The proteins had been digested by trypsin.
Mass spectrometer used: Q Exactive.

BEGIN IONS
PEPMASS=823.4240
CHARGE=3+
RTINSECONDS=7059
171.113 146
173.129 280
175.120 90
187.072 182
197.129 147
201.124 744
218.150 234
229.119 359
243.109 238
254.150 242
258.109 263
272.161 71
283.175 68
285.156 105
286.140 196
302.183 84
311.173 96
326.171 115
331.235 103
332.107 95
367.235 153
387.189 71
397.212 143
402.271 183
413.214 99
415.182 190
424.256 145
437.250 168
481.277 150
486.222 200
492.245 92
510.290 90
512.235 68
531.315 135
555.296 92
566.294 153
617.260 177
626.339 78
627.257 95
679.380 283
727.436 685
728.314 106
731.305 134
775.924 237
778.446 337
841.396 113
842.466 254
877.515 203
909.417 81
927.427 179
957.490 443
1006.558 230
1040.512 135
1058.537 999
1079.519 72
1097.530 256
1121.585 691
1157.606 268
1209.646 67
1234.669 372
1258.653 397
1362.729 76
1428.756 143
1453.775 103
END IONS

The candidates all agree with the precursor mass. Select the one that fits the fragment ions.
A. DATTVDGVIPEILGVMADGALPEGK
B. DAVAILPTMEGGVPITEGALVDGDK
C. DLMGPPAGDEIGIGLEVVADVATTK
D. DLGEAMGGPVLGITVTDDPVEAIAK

Option D. The number of matched b and y ions is 2 for A, 2 for B, 1 for C and 20 for D.

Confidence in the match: 99%
Labelled peaks: {"internal-GE": 187.072, "internal-PV": 197.129, "a2": 201.124, "y2": 218.150, "b2": 229.119, "internal-GPV": 254.150, "internal-GEA": 258.109, "internal-GIT": 272.161, "b3": 286.140, "internal-GGPV": 311.173, "internal-PVE": 326.171, "y3": 331.235, "internal-TDD": 332.107, "internal-GPVL": 367.235, "a4": 387.189, "y4": 402.271, "b4": 415.182, "b5": 486.222, "internal-PVEAI": 510.290, "y5": 531.315, "b6": 617.260, "y7": 727.436, "b8": 731.305, "y8": 842.466, "b10-18": 909.417, "b10": 927.427, "y9": 957.490, "b11": 1040.512, "y10": 1058.537, "b12-18": 1079.519, "b12": 1097.530, "y11": 1157.606, "y12": 1258.653, "y14": 1428.756}
Likely co-fragmented peptide: GLNQLDEVVLEYVR, 2+, precursor 823.94. Ions: b2 171.113, y1 175.120, b3 285.156, b4 413.214, y3 437.250, y4 566.294, y5 679.380, y6 778.446, y7 877.515, y8 1006.558, y9 1121.585, y10 1234.669, y11 1362.729